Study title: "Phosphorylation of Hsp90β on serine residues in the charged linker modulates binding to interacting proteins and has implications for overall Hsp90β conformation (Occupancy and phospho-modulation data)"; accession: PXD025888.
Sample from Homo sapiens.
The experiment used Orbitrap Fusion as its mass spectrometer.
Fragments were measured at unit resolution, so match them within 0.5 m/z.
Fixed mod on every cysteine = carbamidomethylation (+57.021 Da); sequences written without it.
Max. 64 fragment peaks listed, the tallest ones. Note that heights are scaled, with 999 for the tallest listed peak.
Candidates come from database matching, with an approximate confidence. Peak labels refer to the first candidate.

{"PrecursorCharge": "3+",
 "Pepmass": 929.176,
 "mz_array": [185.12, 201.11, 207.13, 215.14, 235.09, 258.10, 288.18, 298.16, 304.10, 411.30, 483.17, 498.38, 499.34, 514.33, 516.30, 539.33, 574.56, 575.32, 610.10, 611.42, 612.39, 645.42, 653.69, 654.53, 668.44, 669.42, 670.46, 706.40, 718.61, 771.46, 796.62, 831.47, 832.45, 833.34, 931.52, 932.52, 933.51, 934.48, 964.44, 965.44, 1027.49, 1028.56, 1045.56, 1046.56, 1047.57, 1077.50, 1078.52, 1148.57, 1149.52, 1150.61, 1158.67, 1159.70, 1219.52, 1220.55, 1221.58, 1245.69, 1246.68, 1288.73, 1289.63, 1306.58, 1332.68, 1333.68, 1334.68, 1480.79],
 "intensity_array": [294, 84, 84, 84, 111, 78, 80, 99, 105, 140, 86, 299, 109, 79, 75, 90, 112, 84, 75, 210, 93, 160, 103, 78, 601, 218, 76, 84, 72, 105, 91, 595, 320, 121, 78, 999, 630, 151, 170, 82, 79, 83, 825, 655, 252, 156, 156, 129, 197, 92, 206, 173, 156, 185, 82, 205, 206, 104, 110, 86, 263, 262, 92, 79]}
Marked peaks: 185.12: y1, 298.16: y2, 411.30: y3, 498.38: y4, 611.42: y5, 668.44: y6, 831.47: y7, 932.52: y8, 1045.56: y9, 1158.67: y10, 1245.69: y11, 1332.68: y12, 706.40: b6, 964.44: b8, 483.17: b8++, 1077.50: b9, 539.33: b9++, 1148.57: b10, 1219.52: b11, 610.10: b11++, 1306.58: b12, 653.69: b12++, 1027.49: y9-H2O, 1028.56: y9-NH3, 304.10: b3-NH3, 1289.63: b12-NH3, 718.61: b13-H2O++, 499.34: y4 isotope, 612.39: y5 isotope, 669.42: y6 isotope, 832.45: y7 isotope, 933.51: y8 isotope, 965.44: b8 isotope, 1046.56: y9 isotope, 1159.70: y10 isotope, 1333.68: y12 isotope
Putative peptide: LK(+8)AEQQEELAASFSSLLTYGLSLIR(+10), probability 0.99
PTMs: a heavy SILAC label on K2 and a heavy SILAC label on R25; Elemental formula: C112[13C]12H203N25[15N]6O40; Backbone bonds with an ion: 18 of 24; Protein's organism: Homo sapiens; Observed mass: 2784.506 Da